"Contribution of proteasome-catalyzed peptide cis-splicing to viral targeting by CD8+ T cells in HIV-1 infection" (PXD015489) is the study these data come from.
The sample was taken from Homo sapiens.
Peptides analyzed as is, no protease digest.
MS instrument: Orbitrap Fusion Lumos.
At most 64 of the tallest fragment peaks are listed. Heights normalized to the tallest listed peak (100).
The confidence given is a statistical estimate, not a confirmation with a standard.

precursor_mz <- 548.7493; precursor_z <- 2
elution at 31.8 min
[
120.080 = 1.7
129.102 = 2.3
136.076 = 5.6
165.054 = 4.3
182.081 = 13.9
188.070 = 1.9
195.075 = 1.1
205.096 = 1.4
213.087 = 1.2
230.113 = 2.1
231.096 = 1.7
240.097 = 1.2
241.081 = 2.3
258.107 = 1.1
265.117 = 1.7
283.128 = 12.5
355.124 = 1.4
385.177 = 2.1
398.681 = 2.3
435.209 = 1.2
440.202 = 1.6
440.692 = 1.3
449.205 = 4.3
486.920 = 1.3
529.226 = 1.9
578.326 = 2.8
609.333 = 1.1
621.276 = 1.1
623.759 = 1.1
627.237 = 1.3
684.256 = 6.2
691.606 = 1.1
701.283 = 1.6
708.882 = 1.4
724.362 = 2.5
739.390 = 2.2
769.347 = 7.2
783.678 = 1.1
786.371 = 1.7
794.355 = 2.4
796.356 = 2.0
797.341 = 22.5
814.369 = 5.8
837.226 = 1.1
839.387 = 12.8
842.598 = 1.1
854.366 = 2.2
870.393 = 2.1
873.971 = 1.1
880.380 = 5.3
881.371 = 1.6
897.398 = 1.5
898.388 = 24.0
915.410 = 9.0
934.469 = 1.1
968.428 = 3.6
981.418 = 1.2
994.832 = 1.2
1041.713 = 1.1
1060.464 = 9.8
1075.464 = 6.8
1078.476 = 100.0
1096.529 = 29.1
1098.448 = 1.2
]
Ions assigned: y1 +Y (182.08), y2 +T (283.13), y5 +RGI (609.33), y6 +D (724.36), y7 +D (839.39), y8 +E (968.43), b2 +QE (258.11), b6 (701.28), b7 +I (814.37), b8 +T (915.41), y2-H2O (265.12), b2-H2O (240.10), b2-NH3 (241.08), b3-H2O (355.12), b5-NH3 (627.24), b6-NH3 (684.26), b7-H2O (796.36), b7-NH3 (797.34), b7-H2O++ (398.68), b8-H2O (897.40), b8-NH3 (898.39), b8-H2O++ (449.21), a2 (230.11), a7 (786.37), immonium Y (136.08)
Suggested sequence: QEDDRGITY
Probability: 99%
Mods: none; Share of listed intensity explained: 41%; Bonds covered: 7 of 8; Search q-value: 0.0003; From protein: Sialidase-3 (NEU3, Q9UQ49); Stretches of unproven order: R5-G6